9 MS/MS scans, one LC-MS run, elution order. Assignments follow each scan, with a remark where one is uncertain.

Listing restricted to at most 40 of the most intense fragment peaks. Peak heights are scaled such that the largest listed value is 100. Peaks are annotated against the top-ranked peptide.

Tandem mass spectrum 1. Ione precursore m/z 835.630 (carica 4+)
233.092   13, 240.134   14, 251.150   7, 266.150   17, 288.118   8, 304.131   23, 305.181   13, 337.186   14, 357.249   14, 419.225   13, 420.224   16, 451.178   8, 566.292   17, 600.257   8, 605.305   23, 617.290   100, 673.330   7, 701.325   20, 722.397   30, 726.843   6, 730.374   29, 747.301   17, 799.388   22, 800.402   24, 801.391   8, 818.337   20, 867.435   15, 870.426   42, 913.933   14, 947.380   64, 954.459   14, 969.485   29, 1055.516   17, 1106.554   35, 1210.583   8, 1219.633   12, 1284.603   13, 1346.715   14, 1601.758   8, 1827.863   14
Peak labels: 617.290 (y5), 730.374 (y6 +L), 867.435 (y7 +H), 954.459 (y8 +S), 1055.516 (y9 +T), 1601.758 (y14), 913.933 (y16++ +PQ), 747.301 (b6), 818.337 (b7 +A), 947.380 (b8 +E), 600.257 (y5-NH3), 240.134 (internal PAA), 251.150 (internal HL), 266.150 (internal PPA), 337.186 (internal PPAA)
Call: KC(cam)EAEEAEPPAATQ(deam)PQTSETQTSHLPESER [45%]; alternatively KC(cam)EAEEAEPPAATQPQTSETQTSHLPESER as its M+1 isotope [40%]
A deamidated peptide is hard to tell from a heavier isotope of the unmodified one.

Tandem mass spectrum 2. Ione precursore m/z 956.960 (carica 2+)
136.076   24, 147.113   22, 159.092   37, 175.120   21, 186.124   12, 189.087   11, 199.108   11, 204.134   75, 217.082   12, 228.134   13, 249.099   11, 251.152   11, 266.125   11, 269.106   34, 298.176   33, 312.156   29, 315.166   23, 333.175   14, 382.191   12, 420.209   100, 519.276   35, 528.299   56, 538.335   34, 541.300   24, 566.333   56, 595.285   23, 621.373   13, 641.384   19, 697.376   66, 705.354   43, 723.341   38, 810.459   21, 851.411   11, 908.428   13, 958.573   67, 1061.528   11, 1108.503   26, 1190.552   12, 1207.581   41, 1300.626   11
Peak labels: 147.113 (y1 +K), 204.134 (y2 +G), 333.175 (y3 +E), 420.209 (y4 +S), 519.276 (y5 +V), 705.354 (y6 +W), 1061.528 (y10), 217.082 (b2 +DT), 595.285 (b5 +IQH), 723.341 (b6 +Q), 851.411 (b7 +Q), 908.428 (b8 +G), 1108.503 (b10 +EA), 1207.581 (b11 +V), 186.124 (y2-H2O), 315.166 (y3-H2O), 1300.626 (y12-NH3), 312.156 (b3-H2O), 1190.552 (b11-NH3), 189.087 (a2), 266.125 (internal QH), 159.092 (immonium W)
Call: DTIQHQQGEAVWVSEGK as its M+1 isotope [90%]
Molecular formula: C82H126N24O29

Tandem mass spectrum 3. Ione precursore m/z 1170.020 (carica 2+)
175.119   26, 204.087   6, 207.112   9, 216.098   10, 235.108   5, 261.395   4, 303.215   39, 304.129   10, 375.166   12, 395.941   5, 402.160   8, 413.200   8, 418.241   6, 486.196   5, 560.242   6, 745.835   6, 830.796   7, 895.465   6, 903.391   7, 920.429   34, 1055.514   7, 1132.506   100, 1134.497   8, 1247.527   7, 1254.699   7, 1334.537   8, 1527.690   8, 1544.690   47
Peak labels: 175.119 (y1 +R), 303.215 (y2 +K), 418.241 (y3 +D), 920.429 (y7), 1132.506 (y9 +PD), 1247.527 (y10 +D), 1544.690 (y13 +PLS), 235.108 (b2 +SF), 903.391 (y7-NH3), 1527.690 (y13-NH3), 304.129 (b3-H2O), 375.166 (b4-H2O), 207.112 (a2), 216.098 (internal SQ), 402.160 (internal SQAD), 413.200 (internal DPLS)
Call: SFSASQADPLSDPDQMNEDKR as its M+1 isotope [90%]
Molecular formula: C95H148N28O39S

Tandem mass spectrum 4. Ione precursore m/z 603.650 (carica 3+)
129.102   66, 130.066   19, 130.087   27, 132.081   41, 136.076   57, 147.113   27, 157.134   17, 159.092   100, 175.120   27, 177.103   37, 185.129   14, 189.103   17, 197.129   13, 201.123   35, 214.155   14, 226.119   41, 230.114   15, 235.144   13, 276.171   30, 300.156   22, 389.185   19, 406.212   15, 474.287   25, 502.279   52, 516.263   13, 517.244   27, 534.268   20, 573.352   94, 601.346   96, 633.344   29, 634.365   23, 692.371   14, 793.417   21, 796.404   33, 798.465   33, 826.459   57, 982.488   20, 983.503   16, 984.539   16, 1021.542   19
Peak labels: 147.113 (y1 +K), 406.212 (y3 +QM), 534.268 (y4 +Q), 633.344 (y5 +V), 796.404 (y6 +Y), 982.488 (y7 +W), 502.279 (b4), 601.346 (b5 +V), 826.459 (b7 +PQ), 129.102 (y1-H2O), 130.087 (y1-NH3), 389.185 (y3-NH3), 516.263 (y4-H2O), 517.244 (y4-NH3), 573.352 (a5), 798.465 (a7), 197.129 (internal VP), 226.119 (internal PQ), 136.076 (immonium Y), 159.092 (immonium W)
Call: RPTFVPQWYVQQMK as its M+1 isotope [90%]
Molecular formula: C85H126N22O20S

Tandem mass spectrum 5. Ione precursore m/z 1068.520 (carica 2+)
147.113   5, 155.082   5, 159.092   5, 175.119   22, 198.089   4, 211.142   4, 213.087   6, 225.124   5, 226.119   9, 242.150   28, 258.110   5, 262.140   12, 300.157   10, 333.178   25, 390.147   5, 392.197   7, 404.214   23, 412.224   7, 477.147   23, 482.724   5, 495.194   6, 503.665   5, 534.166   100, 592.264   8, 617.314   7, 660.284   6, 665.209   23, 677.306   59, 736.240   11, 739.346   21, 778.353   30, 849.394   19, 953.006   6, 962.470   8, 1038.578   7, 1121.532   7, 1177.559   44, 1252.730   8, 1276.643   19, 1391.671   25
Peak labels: 175.119 (y1 +R), 677.306 (y6), 778.353 (y7 +T), 849.394 (y8 +A), 962.470 (y9 +L), 1177.559 (y12 +GSA), 1276.643 (y13 +V), 1391.671 (y14 +D), 242.150 (b2 +IQ), 660.284 (y6-NH3), 225.124 (b2-NH3), 390.147 (internal QC(cam)T)
Call: IQC(cam)TLQDVGSALATPC(cam)SSAR as its M+1 isotope [90%]
Molecular formula: C86H147N27O32S2

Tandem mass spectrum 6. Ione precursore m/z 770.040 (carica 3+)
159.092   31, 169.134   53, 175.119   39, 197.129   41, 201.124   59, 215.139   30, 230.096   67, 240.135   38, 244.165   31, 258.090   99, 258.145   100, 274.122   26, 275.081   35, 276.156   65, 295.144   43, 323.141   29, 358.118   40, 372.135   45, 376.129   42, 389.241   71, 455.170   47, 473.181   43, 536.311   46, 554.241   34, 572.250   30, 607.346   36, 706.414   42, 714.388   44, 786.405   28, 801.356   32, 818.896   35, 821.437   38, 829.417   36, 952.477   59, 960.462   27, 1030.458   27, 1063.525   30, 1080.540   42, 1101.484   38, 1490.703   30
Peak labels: 276.156 (y2 +EK), 389.241 (y3 +L), 536.311 (y4 +F), 607.346 (y5 +A), 706.414 (y6 +V), 821.437 (y7 +D), 952.477 (y8 +M), 1080.540 (y9 +Q), 818.896 (y14++), 197.129 (b2 +VP), 572.250 (b5 +C(cam)NT), 258.145 (y2-H2O), 554.241 (b5-H2O), 169.134 (a2), 201.124 (internal TV), 230.096 (internal PC(cam)-CO), 258.090 (internal PC(cam)), 275.081 (internal C(cam)N), 358.118 (internal C(cam)NT-H2O), 372.135 (internal PC(cam)N), 376.129 (internal C(cam)NT), 473.181 (internal PC(cam)NT)
Call: VPC(cam)NTVFGSQHQMDVAFLEK as its M+1 isotope [90%]
Molecular formula: C101H155N27O31S2

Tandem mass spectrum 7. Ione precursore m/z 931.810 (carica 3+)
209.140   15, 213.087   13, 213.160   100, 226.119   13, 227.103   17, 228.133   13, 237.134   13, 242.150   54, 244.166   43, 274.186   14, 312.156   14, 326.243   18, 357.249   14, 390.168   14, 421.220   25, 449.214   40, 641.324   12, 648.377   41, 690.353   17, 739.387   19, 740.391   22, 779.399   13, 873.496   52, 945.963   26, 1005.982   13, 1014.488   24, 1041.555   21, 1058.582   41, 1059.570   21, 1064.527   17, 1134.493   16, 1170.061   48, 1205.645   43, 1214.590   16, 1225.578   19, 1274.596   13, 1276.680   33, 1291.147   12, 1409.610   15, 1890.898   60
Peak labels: 274.186 (y2 +VR), 648.377 (y6), 873.496 (y8 +PQ), 1058.582 (y10 +QG), 1205.645 (y11 +F), 1276.680 (y12 +A), 1890.898 (y17), 945.963 (y17++), 1014.488 (y18++ +H), 1170.061 (y21++ +PDV), 213.160 (b2 +VI), 326.243 (b3 +L), 1041.555 (y10-NH3), 1005.982 (y18-NH3++), 1225.578 (y22-NH3++), 209.140 (internal VH-CO), 213.087 (internal PD), 226.119 (internal QP), 237.134 (internal VH), 242.150 (internal LQ), 312.156 (internal PDV), 449.214 (internal PDVH)
Call: VILQPDVHPGNC(cam)WAFQGPQGFAVVR as its M+1 isotope [85%]
Molecular formula: C128H190N36O33S

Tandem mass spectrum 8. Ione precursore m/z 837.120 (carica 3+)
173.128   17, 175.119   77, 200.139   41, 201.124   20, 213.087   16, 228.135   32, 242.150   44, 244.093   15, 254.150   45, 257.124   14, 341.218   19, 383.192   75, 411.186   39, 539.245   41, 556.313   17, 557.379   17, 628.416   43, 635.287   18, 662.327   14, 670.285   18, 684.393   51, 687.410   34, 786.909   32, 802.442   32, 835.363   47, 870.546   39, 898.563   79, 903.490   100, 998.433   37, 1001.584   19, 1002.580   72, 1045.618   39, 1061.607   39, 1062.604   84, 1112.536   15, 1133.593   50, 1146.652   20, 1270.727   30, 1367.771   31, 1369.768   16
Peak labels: 175.119 (y1 +R), 557.379 (y5), 628.416 (y6 +A), 870.546 (y8 +EL), 1001.584 (y9 +M), 1270.727 (y12 +PAT), 1367.771 (y13 +P), 684.393 (y13++), 201.124 (b2 +SI), 556.313 (b5 +QQV), 173.128 (a2), 242.150 (internal AVA), 341.218 (internal QVL), 1002.580 (y9 isotope)
Call: SIQQVLQTQDPPATMELAVAVLR as its M+1 isotope [45%]; alternatively SIQQVLQ(deam)TQDPPATMELAVAVLR [25%]; alternatively SIQQVLQTQ(deam)DPPATMELAVAVLR [15%]

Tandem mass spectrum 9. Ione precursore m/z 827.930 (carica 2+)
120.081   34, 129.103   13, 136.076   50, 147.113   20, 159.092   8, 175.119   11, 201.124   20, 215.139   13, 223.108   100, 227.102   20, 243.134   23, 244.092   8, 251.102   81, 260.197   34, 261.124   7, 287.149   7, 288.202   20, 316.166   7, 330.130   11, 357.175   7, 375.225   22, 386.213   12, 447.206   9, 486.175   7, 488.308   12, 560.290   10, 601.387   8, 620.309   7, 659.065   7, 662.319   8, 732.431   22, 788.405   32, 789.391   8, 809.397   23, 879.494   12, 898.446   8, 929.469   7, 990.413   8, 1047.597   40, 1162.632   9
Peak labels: 147.113 (y1 +K), 260.197 (y2 +L), 375.225 (y3 +D), 488.308 (y4 +L), 601.387 (y5 +L), 732.431 (y6 +M), 879.494 (y7 +F), 1047.597 (y9 +PA), 1162.632 (y10 +N(deam)), 251.102 (b2 +SY), 129.103 (y1-H2O), 223.108 (a2), 215.139 (internal LE-CO), 243.134 (internal LE), 316.166 (internal PAF), 447.206 (internal PAFM), 560.290 (internal PAFML), 120.081 (immonium F), 136.076 (immonium Y)
Call: SYLEN(deam)PAFMLLDLK [80%]; alternatively SYLENPAFMLLDLK as its M+1 isotope [20%]
A deamidated peptide is hard to tell from a heavier isotope of the unmodified one.

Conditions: The sample is from Homo sapiens. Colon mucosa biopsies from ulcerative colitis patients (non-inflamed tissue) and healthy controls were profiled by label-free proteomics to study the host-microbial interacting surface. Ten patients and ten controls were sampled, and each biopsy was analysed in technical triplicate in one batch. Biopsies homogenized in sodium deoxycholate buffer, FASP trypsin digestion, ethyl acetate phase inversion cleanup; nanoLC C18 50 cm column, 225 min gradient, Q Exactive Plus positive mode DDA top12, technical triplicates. Conditions of this sample: material: colon mucosa biopsy (sigmoid); clinical group: ulcerative colitis (non-inflamed tissue); method: nanoLC C18, Q Exactive Plus, positive DDA, label-free. Protein cleavage by trypsin. The technique used to fragment the peptides was HCD.